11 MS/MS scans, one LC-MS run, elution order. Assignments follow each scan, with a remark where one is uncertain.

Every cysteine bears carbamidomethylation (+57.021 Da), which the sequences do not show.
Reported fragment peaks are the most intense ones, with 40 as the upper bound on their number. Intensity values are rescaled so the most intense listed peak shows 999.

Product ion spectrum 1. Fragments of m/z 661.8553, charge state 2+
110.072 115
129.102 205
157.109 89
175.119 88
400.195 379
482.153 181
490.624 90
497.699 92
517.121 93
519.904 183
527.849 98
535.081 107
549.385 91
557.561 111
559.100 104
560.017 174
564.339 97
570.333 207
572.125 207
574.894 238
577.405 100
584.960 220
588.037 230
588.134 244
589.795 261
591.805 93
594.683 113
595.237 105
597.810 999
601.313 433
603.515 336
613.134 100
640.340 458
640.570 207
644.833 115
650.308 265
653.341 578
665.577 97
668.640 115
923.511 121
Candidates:
1. RQDLHQQNRK 60%
Peak identities: {"923.511": "y7", "400.195": "b3", "129.102": "y1-H2O", "653.341": "prec-NH3²⁺", "110.072": "imm H"}

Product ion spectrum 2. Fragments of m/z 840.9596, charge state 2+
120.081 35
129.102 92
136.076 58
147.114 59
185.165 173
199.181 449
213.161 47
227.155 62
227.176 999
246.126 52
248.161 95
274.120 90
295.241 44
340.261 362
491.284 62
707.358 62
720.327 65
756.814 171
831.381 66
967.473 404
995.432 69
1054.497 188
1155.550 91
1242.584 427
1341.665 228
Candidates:
1. LLIVSTSPYSEKDTK 99%
Calculated mass: 1679.8982 Da
Bond coverage: 10 of 14
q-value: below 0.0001
Peak identities: {"147.114": "y1", "248.161": "y2", "491.284": "y4", "707.358": "y6", "967.473": "y8", "1054.497": "y9", "1155.550": "y10", "1242.584": "y11", "1341.665": "y12", "227.176": "b2", "340.261": "b3", "129.102": "y1-H2O", "199.181": "a2", "185.165": "IV-CO internal", "213.161": "IV internal", "136.076": "imm Y"}

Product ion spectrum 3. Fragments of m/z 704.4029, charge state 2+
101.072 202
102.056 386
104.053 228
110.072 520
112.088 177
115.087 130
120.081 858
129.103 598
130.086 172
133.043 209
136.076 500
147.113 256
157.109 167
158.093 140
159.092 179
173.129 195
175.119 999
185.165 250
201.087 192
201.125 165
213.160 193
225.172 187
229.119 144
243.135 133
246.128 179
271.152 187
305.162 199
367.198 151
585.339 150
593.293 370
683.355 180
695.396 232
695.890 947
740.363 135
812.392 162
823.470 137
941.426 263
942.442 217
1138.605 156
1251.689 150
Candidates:
1. RLSVELTSSLFR 90%
Calculated mass: 1406.7882 Da
Bond coverage: 4 of 11
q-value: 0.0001
Peak identities: {"175.119": "y1", "823.470": "y7", "1138.605": "y10", "1251.689": "y11", "585.339": "b5", "157.109": "y1-H2O", "158.093": "y1-NH3", "305.162": "y2-NH3", "695.396": "prec-H2O²⁺", "695.890": "prec-NH3²⁺", "102.056": "imm E", "112.088": "imm R-NH3", "120.081": "imm F"}

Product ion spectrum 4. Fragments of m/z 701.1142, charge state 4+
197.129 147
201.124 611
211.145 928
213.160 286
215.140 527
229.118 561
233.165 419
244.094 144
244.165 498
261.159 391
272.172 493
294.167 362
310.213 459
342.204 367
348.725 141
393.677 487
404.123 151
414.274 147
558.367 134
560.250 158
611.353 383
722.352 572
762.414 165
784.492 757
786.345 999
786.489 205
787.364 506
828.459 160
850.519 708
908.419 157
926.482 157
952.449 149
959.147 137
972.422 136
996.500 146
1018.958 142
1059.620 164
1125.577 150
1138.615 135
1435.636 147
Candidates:
1. LTPLVLKPFGNSVSVYNGEPEHM(ox)EK 90%
Calculated mass: 2800.4106 Da
Bond coverage: 6 of 24
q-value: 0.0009
Peak identities: {"560.250": "y4", "786.345": "y6", "393.677": "y6²⁺", "972.422": "y8", "1435.636": "y12", "1018.958": "y18²⁺", "215.140": "b2", "722.352": "y6-CH4SO", "908.419": "y8-CH4SO", "197.129": "b2-H2O", "310.213": "PLV internal"}

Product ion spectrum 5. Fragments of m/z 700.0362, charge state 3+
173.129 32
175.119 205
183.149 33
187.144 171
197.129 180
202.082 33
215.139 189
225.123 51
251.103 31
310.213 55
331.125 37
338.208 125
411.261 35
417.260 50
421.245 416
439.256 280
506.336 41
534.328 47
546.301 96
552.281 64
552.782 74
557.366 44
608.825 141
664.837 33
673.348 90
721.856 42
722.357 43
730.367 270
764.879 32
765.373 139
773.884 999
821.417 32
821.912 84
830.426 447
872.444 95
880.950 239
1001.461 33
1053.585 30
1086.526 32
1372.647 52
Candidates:
1. (pyro)-QLLTLSNELSQARDENKR 99%
Calculated mass: 2097.0814 Da
Bond coverage: 11 of 17
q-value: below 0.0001
Peak identities: {"175.119": "y1", "417.260": "y3", "546.301": "y4", "552.281": "y9²⁺", "608.825": "y10²⁺", "673.348": "y11²⁺", "730.367": "y12²⁺", "773.884": "y13²⁺", "830.426": "y14²⁺", "880.950": "y15²⁺", "225.123": "b2", "338.208": "b3", "439.256": "b4", "1086.526": "y9-NH3", "664.837": "y11-NH3²⁺", "721.856": "y12-NH3²⁺", "764.879": "y13-H2O²⁺", "765.373": "y13-NH3²⁺", "821.417": "y14-H2O²⁺", "821.912": "y14-NH3²⁺", "872.444": "y15-NH3²⁺", "421.245": "b4-H2O", "534.328": "b5-H2O", "197.129": "a2", "310.213": "a3", "411.261": "a4", "187.144": "LT-CO internal", "202.082": "SN internal", "215.139": "LT internal", "331.125": "SNE internal", "552.782": "y9²⁺ 13C", "722.357": "y12-NH3²⁺ 13C"}

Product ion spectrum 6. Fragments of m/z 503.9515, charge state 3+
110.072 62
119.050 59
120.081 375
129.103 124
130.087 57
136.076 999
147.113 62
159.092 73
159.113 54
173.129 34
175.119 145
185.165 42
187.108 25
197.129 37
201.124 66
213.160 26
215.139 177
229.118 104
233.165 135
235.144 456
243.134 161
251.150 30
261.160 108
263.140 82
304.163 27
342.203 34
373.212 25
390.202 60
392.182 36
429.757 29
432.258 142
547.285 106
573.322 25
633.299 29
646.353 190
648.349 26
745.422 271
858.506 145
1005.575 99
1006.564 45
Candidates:
1. YVELFIVVDKER 99%
Calculated mass: 1508.8239 Da
Bond coverage: 10 of 11
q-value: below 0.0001
Peak identities: {"175.119": "y1", "304.163": "y2", "432.258": "y3", "547.285": "y4", "646.353": "y5", "745.422": "y6", "373.212": "y6²⁺", "858.506": "y7", "429.757": "y7²⁺", "1005.575": "y8", "263.140": "b2", "392.182": "b3", "235.144": "a2", "185.165": "IV-CO internal", "201.124": "VE-CO internal", "213.160": "IV internal", "215.139": "EL-CO internal", "229.118": "VE internal", "233.165": "LF-CO internal", "243.134": "EL internal", "261.160": "LF internal", "342.203": "VEL internal", "390.202": "ELF internal", "120.081": "imm F", "136.076": "imm Y"}

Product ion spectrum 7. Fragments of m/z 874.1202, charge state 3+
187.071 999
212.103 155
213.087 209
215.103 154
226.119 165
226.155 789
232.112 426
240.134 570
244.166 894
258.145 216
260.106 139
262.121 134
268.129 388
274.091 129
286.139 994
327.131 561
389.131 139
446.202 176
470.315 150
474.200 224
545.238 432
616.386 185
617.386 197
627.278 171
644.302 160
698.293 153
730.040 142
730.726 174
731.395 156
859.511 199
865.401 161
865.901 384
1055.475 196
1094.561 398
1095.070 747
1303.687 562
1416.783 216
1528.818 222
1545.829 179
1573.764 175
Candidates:
1. EGVFPDNFAVQISELDKDFPKPK 90%
Calculated mass: 2619.3221 Da
Bond coverage: 9 of 22
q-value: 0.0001
Peak identities: {"244.166": "y2", "616.386": "y5", "731.395": "y6", "859.511": "y7", "1303.687": "y11", "1416.783": "y12", "1094.561": "y19²⁺", "187.071": "b2", "286.139": "b3", "226.155": "y2-H2O", "268.129": "b3-H2O", "627.278": "b6-H2O", "258.145": "a3", "213.087": "PD internal", "262.121": "NF internal", "327.131": "PDN internal", "474.200": "FPDN internal", "545.238": "PDNFA internal", "644.302": "PDNFAV internal", "1095.070": "y19²⁺ 13C"}

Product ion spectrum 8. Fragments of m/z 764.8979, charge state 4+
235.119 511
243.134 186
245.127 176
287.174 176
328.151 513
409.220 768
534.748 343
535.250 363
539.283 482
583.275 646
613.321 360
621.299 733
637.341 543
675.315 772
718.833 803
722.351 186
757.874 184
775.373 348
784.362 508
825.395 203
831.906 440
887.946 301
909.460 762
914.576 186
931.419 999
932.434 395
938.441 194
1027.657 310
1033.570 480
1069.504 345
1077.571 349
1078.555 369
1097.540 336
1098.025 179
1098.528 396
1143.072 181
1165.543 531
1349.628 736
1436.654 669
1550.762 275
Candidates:
1. ALFPTEIHSGLLEVISPSPHFYPDFSR 90%
Calculated mass: 3055.5444 Da
Bond coverage: 9 of 26
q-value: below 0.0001
Peak identities: {"409.220": "y3", "621.299": "y5", "784.362": "y6", "534.748": "y8²⁺", "1165.543": "y9", "583.275": "y9²⁺", "1349.628": "y11", "675.315": "y11²⁺", "1436.654": "y12", "718.833": "y12²⁺", "775.373": "y13²⁺", "1143.072": "y20²⁺", "245.127": "y2-NH3", "235.119": "PH internal", "243.134": "EI internal", "328.151": "PTE internal", "535.250": "y8²⁺ 13C"}

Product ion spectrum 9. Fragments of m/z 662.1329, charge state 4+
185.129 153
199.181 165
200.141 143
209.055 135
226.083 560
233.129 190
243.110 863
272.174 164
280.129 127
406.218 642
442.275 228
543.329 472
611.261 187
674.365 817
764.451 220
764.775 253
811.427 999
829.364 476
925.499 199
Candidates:
1. NQLLNIFARPSLVALALHMTPGLR 60%
Peak identities: {"442.275": "y4", "543.329": "y5", "674.365": "y6", "811.427": "y7", "406.218": "y7²⁺", "243.110": "b2", "226.083": "b2-NH3", "185.129": "AL internal"}

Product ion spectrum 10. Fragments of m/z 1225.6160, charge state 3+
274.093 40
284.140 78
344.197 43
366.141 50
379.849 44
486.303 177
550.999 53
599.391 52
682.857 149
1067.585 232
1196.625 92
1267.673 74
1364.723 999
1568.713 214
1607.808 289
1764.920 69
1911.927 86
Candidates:
1. KKPWMTFCSSEWPVFGVGWPAEGTFYLPTIR 90%
Calculated mass: 3673.7890 Da
Bond coverage: 9 of 30
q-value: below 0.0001
Peak identities: {"486.303": "y4", "599.391": "y5", "1067.585": "y9", "1196.625": "y10", "1267.673": "y11", "1364.723": "y12", "682.857": "y12²⁺", "1607.808": "y14", "1568.713": "b12", "1911.927": "b15", "284.140": "PW internal", "344.197": "PVF internal"}

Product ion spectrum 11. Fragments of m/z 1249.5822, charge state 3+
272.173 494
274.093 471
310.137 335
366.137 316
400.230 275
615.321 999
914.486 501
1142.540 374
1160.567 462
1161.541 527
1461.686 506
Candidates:
1. GTPPDMPVFTEQMQVQEEQIDSVMDWLTNQPR 60%
Peak identities: {"272.173": "y2", "400.230": "y3", "615.321": "y5", "914.486": "y7", "1160.567": "y9", "1461.686": "y12", "1142.540": "y9-H2O"}

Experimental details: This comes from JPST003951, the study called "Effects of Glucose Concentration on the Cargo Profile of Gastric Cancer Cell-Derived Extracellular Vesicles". The sample under study is from Mus musculus. Experimental condition: strain: GAN-KP gastric cancer cells; material: extracellular vesicles from conditioned medium. The digestion used trypsin. Run on Q Exactive.